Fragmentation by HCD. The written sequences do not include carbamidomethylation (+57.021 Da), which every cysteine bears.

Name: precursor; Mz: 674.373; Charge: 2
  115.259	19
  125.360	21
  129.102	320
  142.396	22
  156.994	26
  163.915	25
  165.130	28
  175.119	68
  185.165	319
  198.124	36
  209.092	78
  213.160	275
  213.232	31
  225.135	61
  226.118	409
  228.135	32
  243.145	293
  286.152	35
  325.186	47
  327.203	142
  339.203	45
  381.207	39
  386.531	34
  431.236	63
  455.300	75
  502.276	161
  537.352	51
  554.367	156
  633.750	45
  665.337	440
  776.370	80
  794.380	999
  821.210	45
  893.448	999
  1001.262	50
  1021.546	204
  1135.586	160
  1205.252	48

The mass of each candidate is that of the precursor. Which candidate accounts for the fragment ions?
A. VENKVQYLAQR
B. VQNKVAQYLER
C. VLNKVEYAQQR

Answer: C (VLNKVEYAQQR).

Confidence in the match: 0.99
Fragment annotation:
175.119  y1
185.165  a2
213.160  b2
228.135  internal-LN
243.145  internal-NK
286.152  y2-NH3
327.203  b3
431.236  y3
455.300  b4
502.276  y4
554.367  b5
665.337  y5
776.370  y6-H2O
794.380  y6
893.448  y7
1021.546  y8
1135.586  y9